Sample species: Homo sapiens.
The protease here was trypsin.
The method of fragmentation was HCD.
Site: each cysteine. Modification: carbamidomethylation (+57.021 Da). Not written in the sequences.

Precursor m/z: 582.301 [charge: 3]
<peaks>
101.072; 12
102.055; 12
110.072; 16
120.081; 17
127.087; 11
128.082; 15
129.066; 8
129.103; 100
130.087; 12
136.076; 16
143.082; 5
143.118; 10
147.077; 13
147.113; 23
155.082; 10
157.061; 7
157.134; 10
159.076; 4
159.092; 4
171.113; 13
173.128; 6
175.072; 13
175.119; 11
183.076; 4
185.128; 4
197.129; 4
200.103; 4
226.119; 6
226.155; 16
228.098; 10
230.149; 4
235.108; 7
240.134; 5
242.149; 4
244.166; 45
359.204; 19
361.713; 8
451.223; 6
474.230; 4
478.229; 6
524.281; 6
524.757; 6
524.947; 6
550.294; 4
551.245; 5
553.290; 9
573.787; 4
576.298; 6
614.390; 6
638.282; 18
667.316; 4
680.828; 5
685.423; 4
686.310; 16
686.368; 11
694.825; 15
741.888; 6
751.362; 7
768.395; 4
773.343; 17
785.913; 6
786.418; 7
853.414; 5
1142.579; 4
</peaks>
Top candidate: SSAQTKSEGFHDILPK (confidence 0.99)
Modified residues: none
Chemical formula: C76H121N21O26
Calculated mass: 1743.8792 Da
Cleavages seen: 9 of 15
Protein: MAP7 domain-containing protein 3 (MAP7D3, Q8IWC1)
Position in protein: 854-869
Species: Homo sapiens
Stretches of unproven order: A3-Q4, T5-K6, S7-F10, H11-D12
Annotated peaks:
147.113: y(1)
244.166: y(2)
361.713: y(6)(2+)
1142.579: y(10)
686.368: y(12)(2+)
785.913: y(14)(2+)
524.281: y(14)(3+)
553.290: y(15)(3+)
175.072: b(2)
638.282: b(12)(2+)
694.825: b(13)(2+)
751.362: b(14)(2+)
129.103: y(1)-H2O
130.087: y(1)-NH3
226.155: y(2)-H2O
741.888: y(13)-NH3(2+)
157.061: b(2)-H2O
228.098: b(3)-H2O
686.310: b(13)-NH3(2+)
147.077: a(2)
576.298: precursor-H2O(3+)
101.072: imm. Q
102.055: imm. E
110.072: imm. H
120.081: imm. F
786.418: y(14)(2+) 13C